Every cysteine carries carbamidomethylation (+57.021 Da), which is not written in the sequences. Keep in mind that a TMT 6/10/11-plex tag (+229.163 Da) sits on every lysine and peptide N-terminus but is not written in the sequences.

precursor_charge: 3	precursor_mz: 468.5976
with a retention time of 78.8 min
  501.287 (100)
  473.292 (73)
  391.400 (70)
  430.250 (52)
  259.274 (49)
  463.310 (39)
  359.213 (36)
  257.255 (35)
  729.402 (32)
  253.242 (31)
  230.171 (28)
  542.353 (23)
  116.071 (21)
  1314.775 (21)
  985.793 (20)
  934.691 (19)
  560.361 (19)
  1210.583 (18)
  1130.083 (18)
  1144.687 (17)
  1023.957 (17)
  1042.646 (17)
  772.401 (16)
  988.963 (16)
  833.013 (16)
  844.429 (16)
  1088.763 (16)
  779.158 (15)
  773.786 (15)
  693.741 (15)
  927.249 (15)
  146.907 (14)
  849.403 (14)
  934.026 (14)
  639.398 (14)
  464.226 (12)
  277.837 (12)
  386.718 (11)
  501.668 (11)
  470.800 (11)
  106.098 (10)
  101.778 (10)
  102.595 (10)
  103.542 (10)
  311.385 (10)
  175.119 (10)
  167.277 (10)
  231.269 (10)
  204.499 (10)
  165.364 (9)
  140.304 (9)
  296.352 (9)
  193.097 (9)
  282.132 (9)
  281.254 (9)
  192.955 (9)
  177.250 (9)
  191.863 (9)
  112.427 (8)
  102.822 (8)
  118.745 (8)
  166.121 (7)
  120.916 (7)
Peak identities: 463.310 y2; 560.361 y3; 359.213 b1; 430.250 b2; 501.287 b3; 729.402 b5; 844.429 b6; 542.353 y3-H2O; 772.401 y5-H2O; 473.292 a3; 230.171 intact tag
Assignment: EAALDDPSK
P(correct): 0.99
Formula: C55[13C]8H104N12[15N]2O21
Theoretical neutral mass: 1402.7710 Da
Backbone bonds with an ion: 6 of 8
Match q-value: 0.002
From protein: Uncharacterized protein (MGAL_10B016630, A0A8B6BFP3)
Species: Mytilus galloprovincialis
Measured neutral mass: 1402.771 Da
Order taken from the database: L4-D5, S8-K9

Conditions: Sampled organism(s): Mytilus galloprovincialis. Sample details: run type: fraction series; material: gills; mixed conditions: control, solvent control (acetone) and TDCPP 10 µg/L at 7 and 28 days; extract: high pH reversed-phase peptide fraction; fraction: fraction 1. Enzymatic digestion was performed using trypsin. MS instrument: LTQ Orbitrap Elite.